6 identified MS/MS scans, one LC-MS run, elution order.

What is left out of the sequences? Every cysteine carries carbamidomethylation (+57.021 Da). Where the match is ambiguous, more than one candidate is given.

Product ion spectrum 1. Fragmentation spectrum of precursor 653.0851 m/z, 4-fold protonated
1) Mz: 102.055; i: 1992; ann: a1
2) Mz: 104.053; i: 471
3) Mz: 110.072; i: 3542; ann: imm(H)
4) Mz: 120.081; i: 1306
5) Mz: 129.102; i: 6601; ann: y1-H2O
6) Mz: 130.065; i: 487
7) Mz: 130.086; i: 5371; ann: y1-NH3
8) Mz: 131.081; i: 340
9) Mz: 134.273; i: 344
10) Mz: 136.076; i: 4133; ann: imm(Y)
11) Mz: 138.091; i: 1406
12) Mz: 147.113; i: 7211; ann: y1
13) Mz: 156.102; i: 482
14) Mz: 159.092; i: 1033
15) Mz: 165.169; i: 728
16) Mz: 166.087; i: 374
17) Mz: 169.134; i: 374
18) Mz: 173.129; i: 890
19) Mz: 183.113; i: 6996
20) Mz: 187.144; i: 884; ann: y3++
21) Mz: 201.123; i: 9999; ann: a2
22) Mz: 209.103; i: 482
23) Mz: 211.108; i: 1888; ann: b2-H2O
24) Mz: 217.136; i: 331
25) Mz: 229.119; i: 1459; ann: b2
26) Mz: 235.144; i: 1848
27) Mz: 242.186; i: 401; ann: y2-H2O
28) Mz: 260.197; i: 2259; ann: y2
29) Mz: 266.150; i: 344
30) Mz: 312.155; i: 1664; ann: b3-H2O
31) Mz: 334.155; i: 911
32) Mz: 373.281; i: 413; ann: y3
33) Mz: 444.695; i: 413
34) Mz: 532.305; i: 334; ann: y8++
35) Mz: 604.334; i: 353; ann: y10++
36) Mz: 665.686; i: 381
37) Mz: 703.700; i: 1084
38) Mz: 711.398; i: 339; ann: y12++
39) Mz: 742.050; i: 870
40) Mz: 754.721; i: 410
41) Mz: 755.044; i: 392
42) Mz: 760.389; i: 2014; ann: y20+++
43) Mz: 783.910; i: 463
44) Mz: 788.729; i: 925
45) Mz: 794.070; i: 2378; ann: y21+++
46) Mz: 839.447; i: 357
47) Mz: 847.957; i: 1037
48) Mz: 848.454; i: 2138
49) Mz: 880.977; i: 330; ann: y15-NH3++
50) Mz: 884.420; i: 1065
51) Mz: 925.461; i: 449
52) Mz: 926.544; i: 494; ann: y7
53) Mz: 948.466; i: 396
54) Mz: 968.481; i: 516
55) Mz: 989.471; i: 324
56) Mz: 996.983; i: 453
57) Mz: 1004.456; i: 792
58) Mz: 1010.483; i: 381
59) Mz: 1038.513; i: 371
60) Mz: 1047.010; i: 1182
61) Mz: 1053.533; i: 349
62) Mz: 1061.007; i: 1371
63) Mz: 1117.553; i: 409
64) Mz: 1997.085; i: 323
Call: EVTGNNSEREATLGSHYRAYLLK picked at isotope +1 [strong, 90%]
Backbone bonds with an ion: 9 of 22 | Residues whose order the peaks leave open: E1-V2, G4-A11, T12-L13, G14-S15, Y17-Y20

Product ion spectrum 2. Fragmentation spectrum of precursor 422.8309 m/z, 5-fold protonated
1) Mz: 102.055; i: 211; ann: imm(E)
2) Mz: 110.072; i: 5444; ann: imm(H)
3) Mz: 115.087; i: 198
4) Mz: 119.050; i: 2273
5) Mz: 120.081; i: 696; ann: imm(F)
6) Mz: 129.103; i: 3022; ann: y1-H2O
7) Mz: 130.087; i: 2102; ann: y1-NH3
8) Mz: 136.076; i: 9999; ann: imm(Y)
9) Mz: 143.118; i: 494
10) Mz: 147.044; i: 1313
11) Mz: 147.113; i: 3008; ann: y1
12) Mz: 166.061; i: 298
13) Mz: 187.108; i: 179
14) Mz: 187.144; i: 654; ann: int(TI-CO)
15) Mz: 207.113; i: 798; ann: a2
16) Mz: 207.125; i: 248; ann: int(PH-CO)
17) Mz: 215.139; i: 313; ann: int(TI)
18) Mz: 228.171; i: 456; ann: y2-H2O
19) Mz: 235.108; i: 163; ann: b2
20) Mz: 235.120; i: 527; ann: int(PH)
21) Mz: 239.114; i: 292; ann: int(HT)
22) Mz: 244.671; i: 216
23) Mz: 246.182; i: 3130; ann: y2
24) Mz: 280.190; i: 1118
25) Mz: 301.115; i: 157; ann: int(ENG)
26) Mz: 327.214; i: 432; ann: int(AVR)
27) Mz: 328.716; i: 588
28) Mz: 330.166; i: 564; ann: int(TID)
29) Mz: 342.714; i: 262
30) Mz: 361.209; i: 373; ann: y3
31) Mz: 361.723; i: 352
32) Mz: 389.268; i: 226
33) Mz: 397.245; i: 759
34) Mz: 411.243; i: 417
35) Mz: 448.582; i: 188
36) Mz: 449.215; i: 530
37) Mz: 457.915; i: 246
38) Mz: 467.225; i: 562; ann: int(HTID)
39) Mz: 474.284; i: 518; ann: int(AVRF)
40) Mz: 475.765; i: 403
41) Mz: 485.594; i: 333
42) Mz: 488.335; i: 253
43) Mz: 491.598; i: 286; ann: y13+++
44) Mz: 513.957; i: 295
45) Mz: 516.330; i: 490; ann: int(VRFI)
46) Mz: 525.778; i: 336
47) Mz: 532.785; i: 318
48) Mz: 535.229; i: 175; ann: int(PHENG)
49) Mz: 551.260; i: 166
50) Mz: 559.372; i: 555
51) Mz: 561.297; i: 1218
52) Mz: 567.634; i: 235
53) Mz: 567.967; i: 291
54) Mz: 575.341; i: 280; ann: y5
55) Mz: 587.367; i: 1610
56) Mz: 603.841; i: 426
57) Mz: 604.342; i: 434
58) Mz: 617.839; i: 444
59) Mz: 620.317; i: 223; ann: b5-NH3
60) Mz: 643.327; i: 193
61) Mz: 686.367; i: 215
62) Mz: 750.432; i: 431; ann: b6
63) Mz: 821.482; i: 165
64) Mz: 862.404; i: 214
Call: YAVRFIPHENGIHTIDVK picked at isotope +1 [strong, 85%]; else YAVRFIPHEN(+0.98)GIHTIDVK [very weak, 5%]
Backbone bonds with an ion: 7 of 17 | Residues whose order the peaks leave open: Y1-A2, V3-F5, P7-H13, T14-I15

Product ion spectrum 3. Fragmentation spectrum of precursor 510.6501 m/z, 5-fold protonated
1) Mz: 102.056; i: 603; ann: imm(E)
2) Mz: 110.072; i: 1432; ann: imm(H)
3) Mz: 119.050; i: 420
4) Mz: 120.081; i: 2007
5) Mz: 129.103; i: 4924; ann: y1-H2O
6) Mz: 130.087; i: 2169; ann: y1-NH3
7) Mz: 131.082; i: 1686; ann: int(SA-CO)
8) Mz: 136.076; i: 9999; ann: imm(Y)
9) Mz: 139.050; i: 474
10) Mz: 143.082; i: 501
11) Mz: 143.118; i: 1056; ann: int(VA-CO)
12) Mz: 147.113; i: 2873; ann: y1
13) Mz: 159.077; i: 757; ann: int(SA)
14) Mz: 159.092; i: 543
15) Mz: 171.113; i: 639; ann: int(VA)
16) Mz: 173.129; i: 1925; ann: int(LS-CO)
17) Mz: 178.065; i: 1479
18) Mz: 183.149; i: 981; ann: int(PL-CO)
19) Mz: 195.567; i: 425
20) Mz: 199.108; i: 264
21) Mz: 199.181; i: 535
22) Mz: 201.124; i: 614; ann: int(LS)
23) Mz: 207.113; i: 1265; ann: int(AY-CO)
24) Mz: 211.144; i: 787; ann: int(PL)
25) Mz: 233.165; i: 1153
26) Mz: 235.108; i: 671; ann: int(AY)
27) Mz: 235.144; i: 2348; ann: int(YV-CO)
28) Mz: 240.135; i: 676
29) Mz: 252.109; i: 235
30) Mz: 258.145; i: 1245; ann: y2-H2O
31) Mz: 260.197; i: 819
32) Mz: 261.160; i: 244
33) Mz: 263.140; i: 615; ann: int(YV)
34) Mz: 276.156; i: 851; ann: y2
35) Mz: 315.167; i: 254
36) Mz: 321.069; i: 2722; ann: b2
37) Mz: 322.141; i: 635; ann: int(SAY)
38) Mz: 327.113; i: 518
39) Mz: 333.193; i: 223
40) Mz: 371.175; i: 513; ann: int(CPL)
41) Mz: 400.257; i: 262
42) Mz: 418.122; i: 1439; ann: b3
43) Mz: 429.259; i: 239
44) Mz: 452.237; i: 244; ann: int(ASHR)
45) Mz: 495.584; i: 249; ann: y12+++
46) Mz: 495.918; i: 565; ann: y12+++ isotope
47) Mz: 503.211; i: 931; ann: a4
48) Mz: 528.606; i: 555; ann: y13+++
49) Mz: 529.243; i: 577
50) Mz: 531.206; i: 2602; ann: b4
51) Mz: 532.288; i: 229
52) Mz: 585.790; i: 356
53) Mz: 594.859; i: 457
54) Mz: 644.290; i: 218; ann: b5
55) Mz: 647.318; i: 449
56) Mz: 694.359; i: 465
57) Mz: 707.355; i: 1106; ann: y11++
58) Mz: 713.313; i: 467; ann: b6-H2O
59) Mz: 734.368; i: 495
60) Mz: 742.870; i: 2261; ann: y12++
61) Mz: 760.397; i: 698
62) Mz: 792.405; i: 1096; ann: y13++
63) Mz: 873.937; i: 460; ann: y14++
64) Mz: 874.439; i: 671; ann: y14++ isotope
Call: CCPLLSAYVASHRIEKEEEEK picked at isotope +1 [very strong, 99%]
Backbone bonds with an ion: 10 of 20 | Residues whose order the peaks leave open: S6-A7, S11-E19

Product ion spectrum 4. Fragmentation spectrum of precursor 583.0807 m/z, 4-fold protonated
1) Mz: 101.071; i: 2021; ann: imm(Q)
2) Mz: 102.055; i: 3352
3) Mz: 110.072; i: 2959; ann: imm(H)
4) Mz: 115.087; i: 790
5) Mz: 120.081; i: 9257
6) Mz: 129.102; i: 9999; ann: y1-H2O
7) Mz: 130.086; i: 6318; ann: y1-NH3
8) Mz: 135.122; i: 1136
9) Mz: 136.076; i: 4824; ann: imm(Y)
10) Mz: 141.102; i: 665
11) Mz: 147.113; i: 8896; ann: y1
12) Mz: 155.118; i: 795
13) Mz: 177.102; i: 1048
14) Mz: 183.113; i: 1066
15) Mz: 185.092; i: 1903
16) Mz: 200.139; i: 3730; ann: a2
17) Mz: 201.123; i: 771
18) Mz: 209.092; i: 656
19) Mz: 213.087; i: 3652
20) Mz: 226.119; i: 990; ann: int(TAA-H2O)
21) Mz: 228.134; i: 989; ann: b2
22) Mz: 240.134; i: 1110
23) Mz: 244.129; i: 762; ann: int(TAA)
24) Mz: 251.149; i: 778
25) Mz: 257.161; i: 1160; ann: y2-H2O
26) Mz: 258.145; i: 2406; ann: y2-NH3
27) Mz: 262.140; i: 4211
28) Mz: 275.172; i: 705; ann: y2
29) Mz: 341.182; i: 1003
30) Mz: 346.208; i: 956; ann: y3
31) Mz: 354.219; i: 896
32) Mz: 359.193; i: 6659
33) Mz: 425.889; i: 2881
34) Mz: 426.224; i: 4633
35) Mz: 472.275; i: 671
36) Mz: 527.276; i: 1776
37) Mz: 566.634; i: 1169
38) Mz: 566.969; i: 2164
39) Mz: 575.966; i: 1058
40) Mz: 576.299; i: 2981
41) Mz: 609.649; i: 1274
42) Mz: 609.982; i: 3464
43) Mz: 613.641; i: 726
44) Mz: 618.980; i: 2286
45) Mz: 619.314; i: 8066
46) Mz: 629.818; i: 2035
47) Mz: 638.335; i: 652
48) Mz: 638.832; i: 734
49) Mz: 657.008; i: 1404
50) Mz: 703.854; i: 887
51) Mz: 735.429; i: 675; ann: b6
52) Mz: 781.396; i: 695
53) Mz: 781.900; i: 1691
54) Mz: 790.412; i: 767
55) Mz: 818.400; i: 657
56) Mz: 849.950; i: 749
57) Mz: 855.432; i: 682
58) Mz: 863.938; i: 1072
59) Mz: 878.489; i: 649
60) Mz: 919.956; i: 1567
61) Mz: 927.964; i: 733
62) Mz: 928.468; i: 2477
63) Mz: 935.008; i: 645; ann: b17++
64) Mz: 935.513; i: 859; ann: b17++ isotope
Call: NLLRTHTTAASARALYQLAQK picked at isotope +2 [strong, 90%]
Backbone bonds with an ion: 6 of 20 | Residues whose order the peaks leave open: N1-L2, L3-H6, T7-Q17

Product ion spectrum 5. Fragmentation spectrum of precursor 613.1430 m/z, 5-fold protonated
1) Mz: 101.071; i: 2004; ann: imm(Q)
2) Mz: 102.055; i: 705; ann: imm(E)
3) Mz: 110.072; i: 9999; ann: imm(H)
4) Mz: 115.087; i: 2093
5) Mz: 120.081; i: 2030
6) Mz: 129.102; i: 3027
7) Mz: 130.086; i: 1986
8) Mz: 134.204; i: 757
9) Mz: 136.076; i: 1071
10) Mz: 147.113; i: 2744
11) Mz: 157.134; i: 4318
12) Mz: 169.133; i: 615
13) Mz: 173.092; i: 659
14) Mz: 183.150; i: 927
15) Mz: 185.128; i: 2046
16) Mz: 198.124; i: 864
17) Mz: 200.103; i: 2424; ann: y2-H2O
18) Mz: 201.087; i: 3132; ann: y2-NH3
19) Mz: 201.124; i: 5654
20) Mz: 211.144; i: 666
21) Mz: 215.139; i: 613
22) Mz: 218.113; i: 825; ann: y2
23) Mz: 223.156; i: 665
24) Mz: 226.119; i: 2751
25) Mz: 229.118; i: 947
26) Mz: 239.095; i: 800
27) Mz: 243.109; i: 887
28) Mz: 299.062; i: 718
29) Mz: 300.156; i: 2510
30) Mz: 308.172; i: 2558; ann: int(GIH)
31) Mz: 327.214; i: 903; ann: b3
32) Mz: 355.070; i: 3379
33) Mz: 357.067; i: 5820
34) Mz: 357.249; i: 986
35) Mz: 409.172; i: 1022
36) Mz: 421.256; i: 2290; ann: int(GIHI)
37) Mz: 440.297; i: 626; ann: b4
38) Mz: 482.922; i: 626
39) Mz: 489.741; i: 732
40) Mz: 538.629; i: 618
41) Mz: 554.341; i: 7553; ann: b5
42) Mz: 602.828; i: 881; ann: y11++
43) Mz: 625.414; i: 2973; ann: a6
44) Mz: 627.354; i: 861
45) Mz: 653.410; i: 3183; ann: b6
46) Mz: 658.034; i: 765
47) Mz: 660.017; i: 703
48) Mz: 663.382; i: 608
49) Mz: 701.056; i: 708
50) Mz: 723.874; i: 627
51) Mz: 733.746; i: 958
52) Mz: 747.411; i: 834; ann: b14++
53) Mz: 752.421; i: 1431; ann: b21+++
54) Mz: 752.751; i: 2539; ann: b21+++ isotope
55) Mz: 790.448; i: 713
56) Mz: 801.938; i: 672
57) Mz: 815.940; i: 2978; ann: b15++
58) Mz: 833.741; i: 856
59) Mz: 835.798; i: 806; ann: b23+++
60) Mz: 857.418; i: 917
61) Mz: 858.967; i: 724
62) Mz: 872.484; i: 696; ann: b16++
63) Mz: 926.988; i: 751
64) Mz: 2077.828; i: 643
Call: RGIINVPVGSERQSHILNQVGIHIPQQA picked at isotope +1 [strong, 90%]
Backbone bonds with an ion: 11 of 27 | Residues whose order the peaks leave open: R1-I3, P7-S14, N18-G21, I22-H23, I24-Q26, Q27-A28

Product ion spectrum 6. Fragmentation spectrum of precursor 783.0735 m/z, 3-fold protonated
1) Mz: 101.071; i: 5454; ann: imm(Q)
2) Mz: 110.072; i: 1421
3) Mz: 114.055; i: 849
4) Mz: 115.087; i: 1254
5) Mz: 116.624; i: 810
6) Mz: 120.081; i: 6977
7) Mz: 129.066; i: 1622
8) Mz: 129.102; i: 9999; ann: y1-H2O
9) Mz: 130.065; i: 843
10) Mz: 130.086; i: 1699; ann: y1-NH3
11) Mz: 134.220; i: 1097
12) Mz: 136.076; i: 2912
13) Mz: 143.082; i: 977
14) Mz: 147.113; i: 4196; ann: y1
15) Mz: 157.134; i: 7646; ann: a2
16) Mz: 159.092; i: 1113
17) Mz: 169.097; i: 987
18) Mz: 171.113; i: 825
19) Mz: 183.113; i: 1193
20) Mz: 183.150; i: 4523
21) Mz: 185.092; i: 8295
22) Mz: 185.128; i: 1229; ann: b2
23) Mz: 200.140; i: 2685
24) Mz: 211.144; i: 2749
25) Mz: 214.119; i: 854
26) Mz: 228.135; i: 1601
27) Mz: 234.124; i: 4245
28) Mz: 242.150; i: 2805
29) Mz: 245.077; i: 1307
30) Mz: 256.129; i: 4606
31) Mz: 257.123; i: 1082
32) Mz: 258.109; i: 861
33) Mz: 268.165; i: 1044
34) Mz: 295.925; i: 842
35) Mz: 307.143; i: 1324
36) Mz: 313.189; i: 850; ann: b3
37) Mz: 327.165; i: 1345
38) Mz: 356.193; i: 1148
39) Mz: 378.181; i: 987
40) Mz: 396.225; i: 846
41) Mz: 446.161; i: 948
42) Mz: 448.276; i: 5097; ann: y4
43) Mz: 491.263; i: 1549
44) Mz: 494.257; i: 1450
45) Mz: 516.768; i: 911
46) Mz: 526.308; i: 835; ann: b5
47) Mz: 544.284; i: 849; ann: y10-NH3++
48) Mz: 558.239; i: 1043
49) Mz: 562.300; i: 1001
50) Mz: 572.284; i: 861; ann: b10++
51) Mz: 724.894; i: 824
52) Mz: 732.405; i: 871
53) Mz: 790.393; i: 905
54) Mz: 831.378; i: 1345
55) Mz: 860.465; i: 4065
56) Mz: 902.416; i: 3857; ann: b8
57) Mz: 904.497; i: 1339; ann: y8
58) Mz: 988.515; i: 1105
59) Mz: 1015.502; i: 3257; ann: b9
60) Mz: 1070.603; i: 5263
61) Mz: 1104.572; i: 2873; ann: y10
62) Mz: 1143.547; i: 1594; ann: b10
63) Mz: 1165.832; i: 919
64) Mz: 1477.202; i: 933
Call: ALQGRECSLQVAEDELVSTLK picked at isotope +1 [very strong, 99%]
Backbone bonds with an ion: 10 of 20 | Residues whose order the peaks leave open: A1-L2, G4-R5, E6-S8, A12-E13, D14-V17, S18-L20

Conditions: Sample organism: Mus musculus. The proteins underwent trypsin digestion. Frag. method: HCD.